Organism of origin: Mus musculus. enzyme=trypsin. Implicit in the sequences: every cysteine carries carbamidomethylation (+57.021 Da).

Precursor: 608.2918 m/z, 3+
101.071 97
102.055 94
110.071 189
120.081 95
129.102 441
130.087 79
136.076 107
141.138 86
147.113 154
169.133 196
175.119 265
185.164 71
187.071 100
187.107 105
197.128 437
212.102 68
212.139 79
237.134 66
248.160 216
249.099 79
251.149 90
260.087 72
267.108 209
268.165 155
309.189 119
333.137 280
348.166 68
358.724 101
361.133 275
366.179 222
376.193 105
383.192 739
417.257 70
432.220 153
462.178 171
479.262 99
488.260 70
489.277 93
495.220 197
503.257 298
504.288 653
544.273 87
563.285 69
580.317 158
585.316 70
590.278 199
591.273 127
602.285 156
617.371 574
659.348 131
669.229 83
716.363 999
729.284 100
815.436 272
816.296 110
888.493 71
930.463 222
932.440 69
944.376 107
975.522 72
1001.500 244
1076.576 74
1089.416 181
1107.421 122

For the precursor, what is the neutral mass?
From (m/z − 1.00728) × 3 we get 1821.854 Da.

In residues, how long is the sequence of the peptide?
17 amino acid residues.

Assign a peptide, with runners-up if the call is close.
EGADDKMTSGDVLSNRK
Confidence: near certain, 99%

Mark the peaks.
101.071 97 n/a
102.055 94 a1
110.071 189 n/a
120.081 95 n/a
129.102 441 y1-H2O
130.087 79 y1-NH3
136.076 107 n/a
141.138 86 n/a
147.113 154 y1
169.133 196 n/a
175.119 265 n/a
185.164 71 n/a
187.071 100 b2
187.107 105 n/a
197.128 437 n/a
212.102 68 n/a
212.139 79 n/a
237.134 66 n/a
248.160 216 n/a
249.099 79 n/a
251.149 90 n/a
260.087 72 int. SGD
267.108 209 n/a
268.165 155 n/a
309.189 119 y5++
333.137 280 n/a
348.166 68 n/a
358.724 101 y6++
361.133 275 int. TSGD
366.179 222 n/a
376.193 105 n/a
383.192 739 n/a
417.257 70 y3
432.220 153 n/a
462.178 171 n/a
479.262 99 y9-H2O++
488.260 70 y9++
489.277 93 n/a
495.220 197 n/a
503.257 298 n/a
504.288 653 y4
544.273 87 n/a
563.285 69 n/a
580.317 158 n/a
585.316 70 n/a
590.278 199 n/a
591.273 127 n/a
602.285 156 prec-H2O+++
617.371 574 y5
659.348 131 y12-H2O++
669.229 83 n/a
716.363 999 n/a
729.284 100 b7-H2O
815.436 272 n/a
816.296 110 n/a
888.493 71 y8
930.463 222 n/a
932.440 69 n/a
944.376 107 n/a
975.522 72 y9
1001.500 244 n/a
1076.576 74 y10
1089.416 181 b11-H2O
1107.421 122 b11

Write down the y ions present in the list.
y1, y3, y4, y5, y6, y8, y9 and y10.

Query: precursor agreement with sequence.
Taking 608.2915 as the calculated m/z, the error equals +0.5 ppm.

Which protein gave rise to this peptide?
Golgi-resident adenosine 3',5'-bisphosphate 3'-phosphatase (Bpnt2, Q80V26), residues 98 to 114.